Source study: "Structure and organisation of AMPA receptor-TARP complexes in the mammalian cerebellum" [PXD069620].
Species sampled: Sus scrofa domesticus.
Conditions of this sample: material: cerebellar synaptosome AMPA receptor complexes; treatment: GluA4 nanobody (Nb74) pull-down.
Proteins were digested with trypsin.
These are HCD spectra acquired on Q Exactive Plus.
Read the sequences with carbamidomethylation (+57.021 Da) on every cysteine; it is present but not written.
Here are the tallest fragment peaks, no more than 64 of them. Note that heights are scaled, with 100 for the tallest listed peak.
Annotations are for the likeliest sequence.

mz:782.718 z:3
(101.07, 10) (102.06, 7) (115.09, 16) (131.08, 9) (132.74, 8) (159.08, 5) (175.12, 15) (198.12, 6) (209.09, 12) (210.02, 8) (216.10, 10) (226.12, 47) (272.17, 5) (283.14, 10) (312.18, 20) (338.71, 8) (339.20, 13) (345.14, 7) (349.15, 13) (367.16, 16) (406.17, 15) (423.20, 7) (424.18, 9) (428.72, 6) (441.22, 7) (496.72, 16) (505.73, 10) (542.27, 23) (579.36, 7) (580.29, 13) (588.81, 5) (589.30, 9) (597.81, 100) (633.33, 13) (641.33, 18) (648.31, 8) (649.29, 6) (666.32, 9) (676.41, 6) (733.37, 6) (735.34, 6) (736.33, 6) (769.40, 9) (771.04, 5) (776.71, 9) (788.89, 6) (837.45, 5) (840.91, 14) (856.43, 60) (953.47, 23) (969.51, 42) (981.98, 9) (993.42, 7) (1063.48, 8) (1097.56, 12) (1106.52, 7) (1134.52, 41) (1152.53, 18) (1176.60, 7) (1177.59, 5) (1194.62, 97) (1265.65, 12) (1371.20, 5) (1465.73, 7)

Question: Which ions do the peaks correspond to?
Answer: {"y1+ +R": 175.12, "y2+ +H": 312.18, "y4+ +TE": 542.27, "y5+ +V": 641.33, "y6+ +Q": 769.40, "y7+ +S": 856.43, "y7++": 428.72, "y8+ +L": 969.51, "y9+ +Q": 1097.56, "y10+ +P": 1194.62, "y10++": 597.81, "y11+ +A": 1265.65, "y11++": 633.33, "y13+ +EA": 1465.73, "y13++": 733.37, "y15++ +SQ": 840.91, "y17++ +PQ": 953.47, "y18++ +G": 981.98, "b2+ +QP": 226.12, "b3+ +G": 283.14, "b7+": 666.32, "b12+": 1152.53, "y10-H2O+": 1176.60, "y10-NH3+": 1177.59, "y10-H2O++": 588.81, "y10-NH3++": 589.30, "y14-NH3++": 788.89, "b2-NH3+": 209.09, "b4-NH3+": 367.16, "b5-H2O+": 423.20, "b5-NH3+": 424.18, "b7-H2O+": 648.31, "b7-NH3+": 649.29, "b8-H2O+": 735.34, "b8-NH3+": 736.33, "b10-NH3+": 993.42, "b11-H2O+": 1063.48, "b12-H2O+": 1134.52, "a1+": 101.07, "a2+": 198.12, "precursor-H2O+++": 776.71, "internal GT-CO": 131.08, "internal GT": 159.08, "internal QS": 216.10, "internal PQL": 339.20, "internal SQE": 345.14, "Imm-E": 102.06}

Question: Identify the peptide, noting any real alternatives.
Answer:
#1 QPGTGPQSQEAAPQLSQVTEHR (0.99)